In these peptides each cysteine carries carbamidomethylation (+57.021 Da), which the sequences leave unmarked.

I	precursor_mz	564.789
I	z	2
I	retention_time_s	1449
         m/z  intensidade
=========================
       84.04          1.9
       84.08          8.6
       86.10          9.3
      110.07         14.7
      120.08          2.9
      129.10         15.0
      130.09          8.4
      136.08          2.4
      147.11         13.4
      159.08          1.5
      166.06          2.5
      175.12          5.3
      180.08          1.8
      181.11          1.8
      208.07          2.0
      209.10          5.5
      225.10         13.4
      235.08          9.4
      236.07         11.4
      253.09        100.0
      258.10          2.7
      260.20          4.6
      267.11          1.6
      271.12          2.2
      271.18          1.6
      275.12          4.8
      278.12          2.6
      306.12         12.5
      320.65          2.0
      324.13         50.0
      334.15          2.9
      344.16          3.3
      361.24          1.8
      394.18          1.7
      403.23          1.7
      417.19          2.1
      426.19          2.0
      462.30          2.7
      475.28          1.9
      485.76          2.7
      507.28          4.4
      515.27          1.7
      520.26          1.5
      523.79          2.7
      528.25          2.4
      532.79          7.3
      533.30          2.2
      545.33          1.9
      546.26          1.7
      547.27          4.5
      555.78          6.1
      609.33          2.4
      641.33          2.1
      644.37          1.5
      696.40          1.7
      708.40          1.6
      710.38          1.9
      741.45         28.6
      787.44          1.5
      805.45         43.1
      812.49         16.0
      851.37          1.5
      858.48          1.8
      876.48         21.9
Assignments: 84.08 = immonium K-NH3, 86.10 = immonium L/I, 110.07 = immonium H, 129.10 = y1-H2O, 130.09 = y1-NH3, 147.11 = y1, 181.11 = int HA-CO, 209.10 = int HA, 225.10 = a2, 235.08 = b2-H2O, 253.09 = b2, 260.20 = y2, 306.12 = b3-H2O, 324.13 = b3, 334.15 = b6 2+, 344.16 = int PVM[Oxidation], 361.24 = y3, 403.23 = y7 2+, 426.19 = b8-H2O 2+, 462.30 = y4, 475.28 = y9-CH4SO 2+, 507.28 = y9 2+, 520.26 = b5, 532.79 = precursor-CH4SO 2+, 545.33 = y5-CH4SO, 546.26 = int PVM[Oxidation]TT, 555.78 = precursor-H2O 2+, 609.33 = y5, 708.40 = y6, 741.45 = y7-CH4SO, 787.44 = y7-H2O, 805.45 = y7, 812.49 = y8-CH4SO, 851.37 = b8-H2O, 858.48 = y8-H2O, 876.48 = y8
Putative peptide: DHAPVM[Oxidation]TTLK 99%
Monoisotopic mass: 1127.5645 Da; Bonds covered: 9 of 9; Observed mass: 1127.563 Da; Order taken from the database: none

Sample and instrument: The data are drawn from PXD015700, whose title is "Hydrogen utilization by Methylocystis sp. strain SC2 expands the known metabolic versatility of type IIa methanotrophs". The sample derives from Methylocystis hydrogenophila. The sample: strain: SC2; material: cells. enzyme=trypsin. Note that the instrument was Q Exactive.